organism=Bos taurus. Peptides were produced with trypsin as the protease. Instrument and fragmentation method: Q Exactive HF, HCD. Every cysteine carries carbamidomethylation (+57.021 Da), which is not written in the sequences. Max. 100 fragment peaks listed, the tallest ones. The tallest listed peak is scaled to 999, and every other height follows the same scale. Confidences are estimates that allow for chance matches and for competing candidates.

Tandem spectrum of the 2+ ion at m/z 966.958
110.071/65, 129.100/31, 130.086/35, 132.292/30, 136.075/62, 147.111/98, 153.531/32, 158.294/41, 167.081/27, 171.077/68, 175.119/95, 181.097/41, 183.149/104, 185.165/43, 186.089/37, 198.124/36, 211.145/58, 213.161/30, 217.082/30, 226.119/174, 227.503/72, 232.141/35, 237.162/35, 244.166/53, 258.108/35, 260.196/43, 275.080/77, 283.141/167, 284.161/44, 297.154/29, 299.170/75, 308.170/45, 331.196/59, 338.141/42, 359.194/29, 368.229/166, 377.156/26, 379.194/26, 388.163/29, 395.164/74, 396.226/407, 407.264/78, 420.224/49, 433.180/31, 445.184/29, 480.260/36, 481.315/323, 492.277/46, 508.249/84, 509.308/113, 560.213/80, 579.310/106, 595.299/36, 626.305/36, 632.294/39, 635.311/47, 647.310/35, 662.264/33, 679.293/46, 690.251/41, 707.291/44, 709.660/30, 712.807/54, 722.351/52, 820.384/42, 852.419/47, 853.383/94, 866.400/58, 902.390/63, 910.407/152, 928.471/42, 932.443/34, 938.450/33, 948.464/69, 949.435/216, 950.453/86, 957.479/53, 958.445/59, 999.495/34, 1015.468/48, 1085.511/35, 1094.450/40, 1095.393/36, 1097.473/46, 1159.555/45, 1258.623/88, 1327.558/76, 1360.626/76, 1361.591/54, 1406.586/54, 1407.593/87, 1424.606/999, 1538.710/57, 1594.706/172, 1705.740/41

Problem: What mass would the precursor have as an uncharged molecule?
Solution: 1931.901 Da = 2 × (m/z − 1.00728).

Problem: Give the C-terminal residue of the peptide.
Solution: That is lysine (K).

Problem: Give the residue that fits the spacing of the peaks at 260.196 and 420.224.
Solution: The spacing comes out at 160.028. That corresponds to cysteine (C) with carbamidomethylation, residue mass 160.031.

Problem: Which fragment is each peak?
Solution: 130.086 [y1-NH3]; 147.111 [y1]; 183.149 [a2]; 186.089 [int(QG)]; 198.124 [int(PQ-CO)]; 211.145 [b2]; 226.119 [int(PQ)]; 260.196 [y2]; 283.141 [int(PQG)]; 299.170 [int(QGL)]; 368.229 [a4]; 379.194 [b4-NH3]; 396.226 [b4]; 420.224 [y3]; 481.315 [a5]; 492.277 [b5-NH3]; 509.308 [b5]; 635.311 [y5]; 712.807 [y12(2+)]; 722.351 [y6]; 853.383 [y7]; 910.407 [y16(2+)]; 948.464 [b9-NH3]; 958.445 [parent-NH3(2+)]; 1097.473 [y9]; 1327.558 [y11]; 1406.586 [y12-H2O]; 1407.593 [y12-NH3]; 1424.606 [y12]; 1594.706 [y14]; 1705.740 [y15-NH3]

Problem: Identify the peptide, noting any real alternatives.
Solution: LPQGLPTEEDMSNTCLK (99%)